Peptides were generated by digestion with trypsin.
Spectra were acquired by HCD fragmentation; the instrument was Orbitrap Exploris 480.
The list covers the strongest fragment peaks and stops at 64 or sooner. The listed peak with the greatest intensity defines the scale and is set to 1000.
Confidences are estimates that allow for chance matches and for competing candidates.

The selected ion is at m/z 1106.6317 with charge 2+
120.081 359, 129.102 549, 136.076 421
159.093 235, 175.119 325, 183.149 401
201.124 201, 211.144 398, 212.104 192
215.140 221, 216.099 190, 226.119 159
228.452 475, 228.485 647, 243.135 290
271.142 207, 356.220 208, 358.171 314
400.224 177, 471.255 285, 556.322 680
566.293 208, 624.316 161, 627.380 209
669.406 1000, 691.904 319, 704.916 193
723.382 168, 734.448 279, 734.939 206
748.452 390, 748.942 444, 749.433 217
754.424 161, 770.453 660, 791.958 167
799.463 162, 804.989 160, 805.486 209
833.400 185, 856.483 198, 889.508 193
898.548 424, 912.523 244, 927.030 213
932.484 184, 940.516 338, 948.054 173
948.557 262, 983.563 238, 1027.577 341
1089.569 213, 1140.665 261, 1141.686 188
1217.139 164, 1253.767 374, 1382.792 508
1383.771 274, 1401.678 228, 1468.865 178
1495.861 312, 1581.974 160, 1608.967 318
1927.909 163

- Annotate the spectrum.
  216.099 int. SGA, 271.142 int. GAAA, 356.220 int. ELI, 556.322 b5, 627.380 b11^2, 669.406 b6, 691.904 b12^2, 748.452 b13^2, 770.453 b7, 804.989 b14^2, 805.486 b14^2 isotope, 898.548 b8, 912.523 b17^2, 948.054 b18^2, 948.557 b18^2 isotope, 983.563 b19^2, 1027.577 b9, 1140.665 b10, 1253.767 b11, 1382.792 b12, 1495.861 b13, 1608.967 b14

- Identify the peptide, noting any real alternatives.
  TRQAVITKELIEIISGAAALD (almost certain)

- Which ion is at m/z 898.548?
  Ion: b8. m/z: 898.548. Corresponds to the first 8 residues (TRQAVITK), charge 1+.

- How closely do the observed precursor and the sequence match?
  Computed m/z 1106.6310, giving +0.6 ppm error.

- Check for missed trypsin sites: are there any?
  Cleavage did not occur after R2 and K8; the total is 2.